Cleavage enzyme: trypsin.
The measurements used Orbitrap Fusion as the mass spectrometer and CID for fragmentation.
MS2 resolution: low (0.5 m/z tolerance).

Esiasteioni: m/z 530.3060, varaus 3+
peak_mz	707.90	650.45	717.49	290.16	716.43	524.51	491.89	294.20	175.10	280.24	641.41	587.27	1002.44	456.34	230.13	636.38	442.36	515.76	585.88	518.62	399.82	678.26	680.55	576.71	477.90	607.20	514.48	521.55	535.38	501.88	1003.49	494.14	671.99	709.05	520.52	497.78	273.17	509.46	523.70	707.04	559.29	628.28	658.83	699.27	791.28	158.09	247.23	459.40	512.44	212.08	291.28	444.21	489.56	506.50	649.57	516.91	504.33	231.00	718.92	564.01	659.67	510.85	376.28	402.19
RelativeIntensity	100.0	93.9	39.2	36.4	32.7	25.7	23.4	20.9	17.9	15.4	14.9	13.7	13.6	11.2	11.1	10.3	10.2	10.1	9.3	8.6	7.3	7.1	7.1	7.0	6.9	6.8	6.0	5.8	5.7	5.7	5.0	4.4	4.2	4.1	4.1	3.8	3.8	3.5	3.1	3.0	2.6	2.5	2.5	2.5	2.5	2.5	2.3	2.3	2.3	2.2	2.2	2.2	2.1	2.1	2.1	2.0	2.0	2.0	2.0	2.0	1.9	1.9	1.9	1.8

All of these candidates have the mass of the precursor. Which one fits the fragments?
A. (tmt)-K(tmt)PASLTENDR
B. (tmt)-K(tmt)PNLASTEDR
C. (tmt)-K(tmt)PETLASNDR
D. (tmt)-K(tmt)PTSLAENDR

Option B.

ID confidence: secure
Assigned peaks: 158.09 -> y(1)-NH3+ | 175.10 -> y(1)+ | 290.16 -> y(2)+ | 294.20 -> b(1)++ | 399.82 -> b(3)++ | 456.34 -> b(4)++ | 491.89 -> b(5)++ | 501.88 -> y(9)++ | 524.51 -> precursor-H2O+++ | 535.38 -> b(6)++ | 585.88 -> b(7)++ | 587.27 -> b(1)+ | 607.20 -> y(5)+ | 641.41 -> b(8)-H2O++ | 650.45 -> b(8)++ | 678.26 -> y(6)+ | 707.90 -> b(9)++ | 791.28 -> y(7)+ | 1002.44 -> y(9)+ | 1003.49 -> y(9)+ 13C